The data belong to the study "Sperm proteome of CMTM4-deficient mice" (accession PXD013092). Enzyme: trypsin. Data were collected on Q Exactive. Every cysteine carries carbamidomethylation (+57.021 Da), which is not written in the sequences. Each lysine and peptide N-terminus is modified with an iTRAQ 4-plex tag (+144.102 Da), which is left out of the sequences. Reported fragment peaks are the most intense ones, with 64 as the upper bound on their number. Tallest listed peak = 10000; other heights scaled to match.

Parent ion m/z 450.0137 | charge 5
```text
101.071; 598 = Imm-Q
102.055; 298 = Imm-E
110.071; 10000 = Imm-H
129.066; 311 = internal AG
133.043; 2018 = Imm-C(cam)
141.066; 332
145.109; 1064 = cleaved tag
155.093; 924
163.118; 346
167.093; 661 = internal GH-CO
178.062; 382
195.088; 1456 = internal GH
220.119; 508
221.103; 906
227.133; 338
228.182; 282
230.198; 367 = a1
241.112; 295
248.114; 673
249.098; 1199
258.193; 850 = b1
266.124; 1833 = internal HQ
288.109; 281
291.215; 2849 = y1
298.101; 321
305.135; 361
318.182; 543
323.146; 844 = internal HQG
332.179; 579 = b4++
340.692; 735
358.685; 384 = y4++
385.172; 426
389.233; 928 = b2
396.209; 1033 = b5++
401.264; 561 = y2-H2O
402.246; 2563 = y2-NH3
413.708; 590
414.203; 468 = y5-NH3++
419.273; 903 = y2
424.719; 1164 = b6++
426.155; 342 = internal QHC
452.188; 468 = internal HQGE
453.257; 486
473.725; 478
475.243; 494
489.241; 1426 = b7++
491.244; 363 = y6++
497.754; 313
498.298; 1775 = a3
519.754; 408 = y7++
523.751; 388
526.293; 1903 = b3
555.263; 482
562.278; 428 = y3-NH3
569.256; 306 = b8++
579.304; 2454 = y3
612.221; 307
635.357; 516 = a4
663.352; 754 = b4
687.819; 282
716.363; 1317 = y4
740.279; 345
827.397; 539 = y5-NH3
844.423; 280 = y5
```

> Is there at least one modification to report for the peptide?
No.

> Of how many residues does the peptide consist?
It has 16 residues.

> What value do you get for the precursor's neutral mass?
First m/z − 1.00728, then × 5: 2245.032 Da.

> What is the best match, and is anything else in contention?
LMHHQGECAGHQHCQK - 99%